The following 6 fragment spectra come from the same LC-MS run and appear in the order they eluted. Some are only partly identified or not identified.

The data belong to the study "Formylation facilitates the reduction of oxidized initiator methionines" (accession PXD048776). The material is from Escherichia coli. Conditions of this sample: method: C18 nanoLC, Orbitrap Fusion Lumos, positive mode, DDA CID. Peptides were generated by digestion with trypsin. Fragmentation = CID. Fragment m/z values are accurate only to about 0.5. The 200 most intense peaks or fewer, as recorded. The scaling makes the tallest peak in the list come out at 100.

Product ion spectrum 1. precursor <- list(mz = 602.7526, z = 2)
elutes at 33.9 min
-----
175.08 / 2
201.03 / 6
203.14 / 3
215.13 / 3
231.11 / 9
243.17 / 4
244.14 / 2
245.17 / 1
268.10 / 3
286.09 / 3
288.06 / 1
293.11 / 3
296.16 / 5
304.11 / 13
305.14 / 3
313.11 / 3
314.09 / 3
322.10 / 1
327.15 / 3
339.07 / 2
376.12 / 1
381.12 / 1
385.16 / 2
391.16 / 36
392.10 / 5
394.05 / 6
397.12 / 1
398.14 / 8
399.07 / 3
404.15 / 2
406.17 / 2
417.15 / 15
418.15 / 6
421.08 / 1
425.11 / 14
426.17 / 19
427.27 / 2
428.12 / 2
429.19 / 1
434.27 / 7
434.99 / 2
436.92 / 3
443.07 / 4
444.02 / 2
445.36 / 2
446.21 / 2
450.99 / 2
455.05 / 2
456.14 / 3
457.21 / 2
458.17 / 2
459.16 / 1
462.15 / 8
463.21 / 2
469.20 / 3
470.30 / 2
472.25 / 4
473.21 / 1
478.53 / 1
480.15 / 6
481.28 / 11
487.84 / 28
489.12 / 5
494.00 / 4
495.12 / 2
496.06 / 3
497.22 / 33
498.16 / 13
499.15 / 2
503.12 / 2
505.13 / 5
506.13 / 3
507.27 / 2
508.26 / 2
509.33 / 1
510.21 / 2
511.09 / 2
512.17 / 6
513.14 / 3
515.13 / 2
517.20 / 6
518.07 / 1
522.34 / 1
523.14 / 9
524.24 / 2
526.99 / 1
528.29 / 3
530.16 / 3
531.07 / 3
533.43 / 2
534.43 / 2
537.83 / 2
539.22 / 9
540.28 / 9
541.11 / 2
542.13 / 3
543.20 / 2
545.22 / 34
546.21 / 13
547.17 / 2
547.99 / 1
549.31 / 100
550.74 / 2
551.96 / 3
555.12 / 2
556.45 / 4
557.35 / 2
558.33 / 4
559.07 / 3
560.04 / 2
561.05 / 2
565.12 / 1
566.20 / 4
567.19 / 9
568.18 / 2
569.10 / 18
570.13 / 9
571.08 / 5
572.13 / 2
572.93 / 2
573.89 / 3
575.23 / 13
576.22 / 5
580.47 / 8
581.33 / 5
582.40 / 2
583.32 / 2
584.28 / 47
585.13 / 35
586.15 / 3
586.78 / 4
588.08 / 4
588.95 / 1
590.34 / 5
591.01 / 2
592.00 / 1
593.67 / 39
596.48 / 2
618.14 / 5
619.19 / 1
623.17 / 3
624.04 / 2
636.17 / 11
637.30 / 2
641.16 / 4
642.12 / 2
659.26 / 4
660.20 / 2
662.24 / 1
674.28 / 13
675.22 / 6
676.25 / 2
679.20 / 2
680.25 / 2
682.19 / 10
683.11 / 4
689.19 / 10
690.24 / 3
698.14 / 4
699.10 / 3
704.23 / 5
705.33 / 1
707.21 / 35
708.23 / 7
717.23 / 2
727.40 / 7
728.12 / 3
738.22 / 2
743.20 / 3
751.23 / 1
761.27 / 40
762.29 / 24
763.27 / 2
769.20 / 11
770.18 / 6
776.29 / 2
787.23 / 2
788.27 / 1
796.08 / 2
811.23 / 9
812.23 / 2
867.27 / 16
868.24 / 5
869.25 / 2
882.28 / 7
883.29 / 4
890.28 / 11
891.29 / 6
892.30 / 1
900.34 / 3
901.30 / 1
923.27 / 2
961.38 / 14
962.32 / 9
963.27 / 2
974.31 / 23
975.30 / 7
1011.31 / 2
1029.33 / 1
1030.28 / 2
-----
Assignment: TEYELAC[Carbamidomethyl]M[Dioxidation]R
How sure: 90%
Explained peaks: y1 (175.08); y4 (569.10); y5 (682.19); y6 (811.23); y7 (974.31); y7(2+) (487.84); b2 (231.11); b3 (394.05); b4 (523.14); b5 (636.17); b6 (707.21); b7 (867.27); b4-18 (505.13); b5-18 (618.14); b6-18 (689.19); precursor-18(2+) (593.67); b4 M+1 (524.24); b5-18 M+1 (619.19); b5 M+1 (637.30); y5 M+1 (683.11); b6-18 M+1 (690.24); b6 M+1 (708.23); y6 M+1 (812.23); b7 M+1 (868.24); y7 M+1 (975.30)

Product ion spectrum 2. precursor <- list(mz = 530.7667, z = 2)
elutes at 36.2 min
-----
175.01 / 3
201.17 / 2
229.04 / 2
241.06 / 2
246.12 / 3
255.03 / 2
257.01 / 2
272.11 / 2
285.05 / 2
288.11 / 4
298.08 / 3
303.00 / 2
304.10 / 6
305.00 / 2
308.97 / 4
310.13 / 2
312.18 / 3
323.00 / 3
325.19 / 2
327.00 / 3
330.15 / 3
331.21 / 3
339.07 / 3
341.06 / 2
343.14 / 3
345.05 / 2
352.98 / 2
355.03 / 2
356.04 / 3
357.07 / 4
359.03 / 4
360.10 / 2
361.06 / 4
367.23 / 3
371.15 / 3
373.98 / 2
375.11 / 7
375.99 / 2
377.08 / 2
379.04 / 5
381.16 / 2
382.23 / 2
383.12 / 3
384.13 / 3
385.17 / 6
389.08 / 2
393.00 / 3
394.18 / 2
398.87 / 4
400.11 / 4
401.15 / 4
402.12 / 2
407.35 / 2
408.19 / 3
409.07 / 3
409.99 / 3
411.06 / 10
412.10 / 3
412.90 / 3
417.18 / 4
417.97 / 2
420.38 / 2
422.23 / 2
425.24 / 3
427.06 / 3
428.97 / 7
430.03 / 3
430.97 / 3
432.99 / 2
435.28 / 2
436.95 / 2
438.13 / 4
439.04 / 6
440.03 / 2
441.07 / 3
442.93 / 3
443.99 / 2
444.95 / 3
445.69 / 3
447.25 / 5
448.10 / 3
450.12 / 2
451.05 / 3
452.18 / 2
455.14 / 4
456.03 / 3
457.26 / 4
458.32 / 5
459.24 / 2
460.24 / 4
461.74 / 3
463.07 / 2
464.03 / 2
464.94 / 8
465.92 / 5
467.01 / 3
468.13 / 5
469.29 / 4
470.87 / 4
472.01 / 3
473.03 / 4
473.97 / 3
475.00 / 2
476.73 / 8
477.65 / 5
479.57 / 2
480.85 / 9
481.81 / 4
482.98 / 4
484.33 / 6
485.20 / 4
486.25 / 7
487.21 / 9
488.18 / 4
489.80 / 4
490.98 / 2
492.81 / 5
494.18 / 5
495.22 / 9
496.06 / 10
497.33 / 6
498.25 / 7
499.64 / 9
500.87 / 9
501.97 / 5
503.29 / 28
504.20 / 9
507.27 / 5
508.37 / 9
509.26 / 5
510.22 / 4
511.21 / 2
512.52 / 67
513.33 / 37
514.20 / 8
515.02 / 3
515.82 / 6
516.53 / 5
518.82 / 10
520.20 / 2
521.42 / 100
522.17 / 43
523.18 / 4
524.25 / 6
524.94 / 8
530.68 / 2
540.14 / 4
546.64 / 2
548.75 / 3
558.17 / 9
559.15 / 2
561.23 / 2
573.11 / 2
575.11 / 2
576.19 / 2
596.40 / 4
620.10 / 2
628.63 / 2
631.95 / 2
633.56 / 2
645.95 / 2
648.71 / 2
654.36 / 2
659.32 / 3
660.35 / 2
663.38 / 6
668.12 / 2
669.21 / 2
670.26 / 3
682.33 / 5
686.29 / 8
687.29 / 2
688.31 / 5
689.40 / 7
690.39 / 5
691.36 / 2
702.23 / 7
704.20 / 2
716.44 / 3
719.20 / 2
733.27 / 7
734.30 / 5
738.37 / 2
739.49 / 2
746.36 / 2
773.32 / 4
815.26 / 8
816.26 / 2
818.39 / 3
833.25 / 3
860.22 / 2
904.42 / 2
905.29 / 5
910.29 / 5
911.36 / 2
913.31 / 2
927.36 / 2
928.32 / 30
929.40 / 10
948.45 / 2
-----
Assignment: TVSGGGVQELN
How sure: 98%
Explained peaks: y2 (246.12); y3 (375.11); y4 (503.29); y8 (773.32); b3 (288.11); b7 (558.17); b8 (686.29); b9 (815.26); b10 (928.32); b5-18 (384.13); b6-18 (441.07); b7-18 (540.14); precursor-18(2+) (521.42); y3 M+1 (375.99); y4 M+1 (504.20); b7 M+1 (559.15); b8 M+1 (687.29); b9 M+1 (816.26); b10 M+1 (929.40)

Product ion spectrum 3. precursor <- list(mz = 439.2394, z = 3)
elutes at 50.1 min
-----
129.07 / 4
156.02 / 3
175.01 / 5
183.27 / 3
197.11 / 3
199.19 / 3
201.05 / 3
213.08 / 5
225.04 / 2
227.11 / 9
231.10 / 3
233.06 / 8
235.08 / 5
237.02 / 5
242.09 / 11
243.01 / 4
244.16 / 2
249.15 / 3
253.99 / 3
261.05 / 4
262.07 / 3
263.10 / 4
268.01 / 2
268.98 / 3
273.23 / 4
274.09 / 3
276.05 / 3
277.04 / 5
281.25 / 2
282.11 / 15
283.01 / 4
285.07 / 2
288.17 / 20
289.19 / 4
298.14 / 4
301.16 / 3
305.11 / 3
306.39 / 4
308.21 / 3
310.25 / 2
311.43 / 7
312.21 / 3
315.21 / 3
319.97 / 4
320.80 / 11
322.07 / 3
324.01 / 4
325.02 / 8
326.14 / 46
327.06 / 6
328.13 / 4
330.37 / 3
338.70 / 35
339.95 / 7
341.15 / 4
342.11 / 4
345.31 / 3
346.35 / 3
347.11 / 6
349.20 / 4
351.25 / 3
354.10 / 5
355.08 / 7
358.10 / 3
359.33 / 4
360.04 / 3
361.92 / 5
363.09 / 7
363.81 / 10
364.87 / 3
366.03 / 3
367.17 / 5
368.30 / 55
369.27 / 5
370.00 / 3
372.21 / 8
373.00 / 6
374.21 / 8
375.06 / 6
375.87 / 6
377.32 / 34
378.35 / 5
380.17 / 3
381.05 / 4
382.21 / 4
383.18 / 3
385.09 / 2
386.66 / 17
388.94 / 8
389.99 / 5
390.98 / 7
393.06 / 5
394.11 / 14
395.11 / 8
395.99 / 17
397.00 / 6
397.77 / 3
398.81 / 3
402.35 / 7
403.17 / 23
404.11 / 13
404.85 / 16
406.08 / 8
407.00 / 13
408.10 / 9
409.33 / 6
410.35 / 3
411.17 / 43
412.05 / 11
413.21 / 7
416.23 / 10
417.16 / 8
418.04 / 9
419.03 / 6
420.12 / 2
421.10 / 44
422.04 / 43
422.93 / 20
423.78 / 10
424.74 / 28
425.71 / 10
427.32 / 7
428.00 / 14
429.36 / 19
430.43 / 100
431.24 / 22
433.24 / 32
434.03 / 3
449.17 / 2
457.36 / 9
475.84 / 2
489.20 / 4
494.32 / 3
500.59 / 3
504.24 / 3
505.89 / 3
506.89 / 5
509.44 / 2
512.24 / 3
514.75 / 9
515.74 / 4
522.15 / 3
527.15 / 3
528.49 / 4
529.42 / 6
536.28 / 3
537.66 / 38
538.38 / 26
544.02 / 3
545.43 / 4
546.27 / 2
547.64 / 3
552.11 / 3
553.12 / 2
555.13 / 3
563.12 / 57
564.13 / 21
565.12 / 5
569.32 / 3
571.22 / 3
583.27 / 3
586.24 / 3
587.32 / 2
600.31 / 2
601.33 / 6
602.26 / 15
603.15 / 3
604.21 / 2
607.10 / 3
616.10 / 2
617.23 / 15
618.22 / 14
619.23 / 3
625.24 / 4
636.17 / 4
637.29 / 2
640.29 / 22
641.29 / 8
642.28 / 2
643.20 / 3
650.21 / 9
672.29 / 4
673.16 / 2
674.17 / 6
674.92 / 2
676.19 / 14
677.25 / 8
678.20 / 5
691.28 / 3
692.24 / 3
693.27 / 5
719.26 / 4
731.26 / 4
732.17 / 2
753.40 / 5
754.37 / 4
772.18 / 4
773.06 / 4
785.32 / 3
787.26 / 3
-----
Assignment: IKPETALC[Carbamidomethyl]DLR
How sure: 99%
Explained peaks: y2 (288.17); y3 (403.17); y4 (563.12); y4(2+) (282.11); y5 (676.19); y5(2+) (338.70); y6(2+) (374.21); y7(2+) (424.74); y9(2+) (537.66); b2 (242.09); b5 (569.32); b6 (640.29); b6(2+) (320.80); b7 (753.40); b7(2+) (377.32); b8(2+) (457.36); b9(2+) (514.75); b7-18(2+) (368.30); precursor-18(3+) (433.24); y4 M+1 (564.13); b6 M+1 (641.29); y5 M+1 (677.25)

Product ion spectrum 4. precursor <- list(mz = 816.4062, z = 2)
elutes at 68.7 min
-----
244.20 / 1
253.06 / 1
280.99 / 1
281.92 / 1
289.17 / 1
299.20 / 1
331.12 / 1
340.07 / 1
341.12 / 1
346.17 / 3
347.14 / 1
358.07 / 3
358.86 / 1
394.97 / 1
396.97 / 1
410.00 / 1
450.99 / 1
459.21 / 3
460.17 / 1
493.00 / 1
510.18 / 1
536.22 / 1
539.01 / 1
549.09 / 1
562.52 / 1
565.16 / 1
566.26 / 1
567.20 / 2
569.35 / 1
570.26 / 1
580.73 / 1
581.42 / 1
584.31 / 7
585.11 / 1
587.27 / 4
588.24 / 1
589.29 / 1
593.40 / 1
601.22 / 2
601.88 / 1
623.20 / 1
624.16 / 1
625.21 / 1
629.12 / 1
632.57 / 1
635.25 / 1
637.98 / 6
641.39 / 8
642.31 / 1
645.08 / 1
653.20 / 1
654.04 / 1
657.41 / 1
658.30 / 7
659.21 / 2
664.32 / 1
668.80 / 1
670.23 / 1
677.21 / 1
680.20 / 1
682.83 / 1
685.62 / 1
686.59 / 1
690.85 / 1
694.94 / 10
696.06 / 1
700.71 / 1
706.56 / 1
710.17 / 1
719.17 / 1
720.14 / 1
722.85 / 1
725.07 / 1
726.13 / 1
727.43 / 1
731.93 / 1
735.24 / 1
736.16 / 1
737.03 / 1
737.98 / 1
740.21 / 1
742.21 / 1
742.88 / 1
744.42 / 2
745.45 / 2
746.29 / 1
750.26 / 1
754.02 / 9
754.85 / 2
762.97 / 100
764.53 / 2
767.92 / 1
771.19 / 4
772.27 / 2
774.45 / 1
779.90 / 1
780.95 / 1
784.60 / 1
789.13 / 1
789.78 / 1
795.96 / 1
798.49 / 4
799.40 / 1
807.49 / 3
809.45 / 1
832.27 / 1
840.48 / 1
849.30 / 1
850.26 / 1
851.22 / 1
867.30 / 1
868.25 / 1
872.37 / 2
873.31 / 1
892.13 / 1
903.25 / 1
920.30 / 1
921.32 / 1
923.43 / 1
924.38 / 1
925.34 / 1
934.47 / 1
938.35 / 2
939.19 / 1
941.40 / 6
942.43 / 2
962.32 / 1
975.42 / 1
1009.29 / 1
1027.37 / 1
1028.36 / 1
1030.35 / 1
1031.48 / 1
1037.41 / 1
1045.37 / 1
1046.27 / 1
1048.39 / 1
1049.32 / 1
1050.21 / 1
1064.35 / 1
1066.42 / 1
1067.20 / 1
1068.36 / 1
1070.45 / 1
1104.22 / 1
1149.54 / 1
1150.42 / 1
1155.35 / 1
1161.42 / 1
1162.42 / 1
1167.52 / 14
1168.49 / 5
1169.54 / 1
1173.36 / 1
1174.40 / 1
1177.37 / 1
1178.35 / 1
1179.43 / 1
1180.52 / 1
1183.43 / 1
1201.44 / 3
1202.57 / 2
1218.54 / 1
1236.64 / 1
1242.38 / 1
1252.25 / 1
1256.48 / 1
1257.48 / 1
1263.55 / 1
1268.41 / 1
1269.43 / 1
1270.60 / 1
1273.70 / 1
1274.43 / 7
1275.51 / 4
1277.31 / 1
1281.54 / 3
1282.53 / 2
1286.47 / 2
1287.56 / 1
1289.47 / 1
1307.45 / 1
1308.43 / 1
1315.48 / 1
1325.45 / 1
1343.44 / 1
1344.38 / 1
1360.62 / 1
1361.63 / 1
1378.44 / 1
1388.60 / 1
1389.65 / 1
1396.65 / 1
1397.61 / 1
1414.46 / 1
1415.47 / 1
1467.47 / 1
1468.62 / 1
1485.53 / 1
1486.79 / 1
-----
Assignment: GSVNP[Oxidation]EC[Carbamidomethyl]TLAQLGAAK
How sure: 65%
Explained peaks: y4 (346.17); y5 (459.21); y6 (587.27); y7 (658.30); y9 (872.37); y12 (1274.43); y12(2+) (637.98); y13(2+) (694.94); b4 (358.07); y7-17 (641.39); precursor-18(2+) (807.49); y5 M+1 (460.17); y6 M+1 (588.24); y7-17 M+1 (642.31); y7 M+1 (659.21); y9 M+1 (873.31); y12 M+1 (1275.51)

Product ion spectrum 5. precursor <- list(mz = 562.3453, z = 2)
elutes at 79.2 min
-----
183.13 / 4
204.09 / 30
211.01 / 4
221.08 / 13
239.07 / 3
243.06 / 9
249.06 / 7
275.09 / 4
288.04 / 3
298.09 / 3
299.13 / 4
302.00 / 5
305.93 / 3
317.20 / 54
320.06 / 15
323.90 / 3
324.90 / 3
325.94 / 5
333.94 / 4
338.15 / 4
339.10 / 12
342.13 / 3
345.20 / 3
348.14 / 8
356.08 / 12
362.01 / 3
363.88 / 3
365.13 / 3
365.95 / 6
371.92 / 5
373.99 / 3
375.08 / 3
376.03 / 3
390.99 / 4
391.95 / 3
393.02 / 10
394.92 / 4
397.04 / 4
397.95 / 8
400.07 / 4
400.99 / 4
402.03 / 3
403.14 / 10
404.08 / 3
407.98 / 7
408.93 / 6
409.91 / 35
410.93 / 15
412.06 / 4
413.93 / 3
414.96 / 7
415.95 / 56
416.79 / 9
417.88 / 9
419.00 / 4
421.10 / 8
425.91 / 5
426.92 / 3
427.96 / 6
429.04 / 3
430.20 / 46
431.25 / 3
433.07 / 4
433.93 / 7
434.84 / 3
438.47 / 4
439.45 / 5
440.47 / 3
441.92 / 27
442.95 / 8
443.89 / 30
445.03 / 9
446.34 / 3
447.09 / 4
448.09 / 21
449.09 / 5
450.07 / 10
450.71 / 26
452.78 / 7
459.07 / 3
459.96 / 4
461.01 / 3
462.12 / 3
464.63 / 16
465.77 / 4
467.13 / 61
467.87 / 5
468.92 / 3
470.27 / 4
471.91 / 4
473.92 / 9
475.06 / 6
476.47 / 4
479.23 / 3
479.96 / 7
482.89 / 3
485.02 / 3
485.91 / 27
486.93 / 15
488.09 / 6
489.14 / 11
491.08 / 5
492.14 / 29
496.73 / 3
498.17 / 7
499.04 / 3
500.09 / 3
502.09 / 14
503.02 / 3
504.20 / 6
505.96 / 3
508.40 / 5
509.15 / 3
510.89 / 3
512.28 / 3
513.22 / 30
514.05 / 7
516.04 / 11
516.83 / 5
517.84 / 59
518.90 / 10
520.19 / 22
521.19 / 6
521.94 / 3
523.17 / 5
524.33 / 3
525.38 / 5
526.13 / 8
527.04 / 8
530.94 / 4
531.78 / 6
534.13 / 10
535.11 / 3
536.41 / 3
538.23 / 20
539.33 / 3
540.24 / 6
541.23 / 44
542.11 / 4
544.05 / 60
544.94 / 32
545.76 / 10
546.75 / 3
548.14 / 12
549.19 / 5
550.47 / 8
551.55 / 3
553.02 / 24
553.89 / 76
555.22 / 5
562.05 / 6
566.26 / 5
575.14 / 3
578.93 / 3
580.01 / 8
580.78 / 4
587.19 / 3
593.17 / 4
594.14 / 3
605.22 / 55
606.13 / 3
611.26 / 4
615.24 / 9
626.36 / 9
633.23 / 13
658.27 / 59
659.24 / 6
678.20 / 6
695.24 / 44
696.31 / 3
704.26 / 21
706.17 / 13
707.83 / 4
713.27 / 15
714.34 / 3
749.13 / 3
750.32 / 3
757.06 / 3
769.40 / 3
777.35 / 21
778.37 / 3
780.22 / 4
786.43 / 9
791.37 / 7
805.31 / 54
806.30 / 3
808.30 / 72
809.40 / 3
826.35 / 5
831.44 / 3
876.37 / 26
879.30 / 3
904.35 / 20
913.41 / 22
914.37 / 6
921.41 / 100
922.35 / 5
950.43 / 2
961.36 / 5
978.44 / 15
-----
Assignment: PLSLSLPLQR
How sure: 99%
Explained peaks: y4 (513.22); y5 (626.36); y6 (713.27); y8 (913.41); b3 (298.09); y4 M+1 (514.05); y6 M+1 (714.34); y8 M+1 (914.37)

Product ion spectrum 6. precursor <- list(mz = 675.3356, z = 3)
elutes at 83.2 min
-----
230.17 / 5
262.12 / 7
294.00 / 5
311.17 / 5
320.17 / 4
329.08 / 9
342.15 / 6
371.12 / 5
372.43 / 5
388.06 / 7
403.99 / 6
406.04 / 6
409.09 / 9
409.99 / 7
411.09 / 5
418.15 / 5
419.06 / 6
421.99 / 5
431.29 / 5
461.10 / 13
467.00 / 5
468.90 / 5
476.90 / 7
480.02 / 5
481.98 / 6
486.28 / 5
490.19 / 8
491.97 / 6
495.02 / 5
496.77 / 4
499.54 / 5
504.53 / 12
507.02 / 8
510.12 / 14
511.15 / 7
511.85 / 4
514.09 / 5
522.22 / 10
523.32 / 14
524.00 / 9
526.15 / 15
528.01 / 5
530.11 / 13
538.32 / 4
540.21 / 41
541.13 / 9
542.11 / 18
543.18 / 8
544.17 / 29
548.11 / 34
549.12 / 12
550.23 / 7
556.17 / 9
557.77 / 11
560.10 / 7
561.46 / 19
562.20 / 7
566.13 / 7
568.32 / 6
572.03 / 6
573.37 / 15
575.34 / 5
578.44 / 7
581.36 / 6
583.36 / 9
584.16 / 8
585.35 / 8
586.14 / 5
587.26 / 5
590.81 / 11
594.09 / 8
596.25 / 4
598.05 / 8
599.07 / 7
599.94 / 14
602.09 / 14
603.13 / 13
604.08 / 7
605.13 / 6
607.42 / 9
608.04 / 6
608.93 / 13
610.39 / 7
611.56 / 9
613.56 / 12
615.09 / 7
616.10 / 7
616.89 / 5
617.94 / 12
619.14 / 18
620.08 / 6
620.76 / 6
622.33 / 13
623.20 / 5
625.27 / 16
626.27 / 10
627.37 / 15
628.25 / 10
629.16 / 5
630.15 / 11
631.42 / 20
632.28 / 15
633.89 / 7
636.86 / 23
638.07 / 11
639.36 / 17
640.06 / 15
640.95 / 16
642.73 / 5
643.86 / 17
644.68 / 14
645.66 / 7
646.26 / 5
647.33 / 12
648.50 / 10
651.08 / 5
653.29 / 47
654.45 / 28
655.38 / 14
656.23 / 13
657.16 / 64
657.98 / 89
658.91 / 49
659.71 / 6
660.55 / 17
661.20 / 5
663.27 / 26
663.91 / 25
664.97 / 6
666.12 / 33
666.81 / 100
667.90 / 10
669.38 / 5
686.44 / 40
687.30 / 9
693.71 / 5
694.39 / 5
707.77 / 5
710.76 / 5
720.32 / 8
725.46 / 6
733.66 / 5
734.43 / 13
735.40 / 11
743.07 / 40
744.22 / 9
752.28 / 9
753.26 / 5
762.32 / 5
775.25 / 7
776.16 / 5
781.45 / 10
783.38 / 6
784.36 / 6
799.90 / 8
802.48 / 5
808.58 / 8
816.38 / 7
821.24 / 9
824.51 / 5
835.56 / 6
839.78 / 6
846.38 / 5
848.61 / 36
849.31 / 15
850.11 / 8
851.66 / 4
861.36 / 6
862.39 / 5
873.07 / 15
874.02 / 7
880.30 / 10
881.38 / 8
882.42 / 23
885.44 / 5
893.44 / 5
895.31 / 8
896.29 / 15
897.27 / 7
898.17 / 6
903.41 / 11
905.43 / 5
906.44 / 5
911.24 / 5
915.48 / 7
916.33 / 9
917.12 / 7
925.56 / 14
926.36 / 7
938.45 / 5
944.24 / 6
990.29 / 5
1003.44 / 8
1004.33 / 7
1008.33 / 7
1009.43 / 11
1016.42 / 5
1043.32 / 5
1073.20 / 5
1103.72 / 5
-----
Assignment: QTVPEGYQLQQVLMM[Oxidation]SR
How sure: 80%
Close rivals: QTVPEGYQLQQVLM[Oxidation]MSR [10%]
Explained peaks (best match): y2 (262.12); y3 (409.09); y4 (540.21); y5 (653.29); y6 (752.28); y7 (880.30); y9(2+) (561.46); y10(2+) (625.27); y14(2+) (848.61); b2 (230.17); b3 (329.08); b8 (903.41); b9 (1016.42); b11(2+) (636.86); b12(2+) (686.44); b13(2+) (743.07); b16(2+) (925.56); y4-18 (522.22); y4 M+1 (541.13); y6 M+1 (753.26)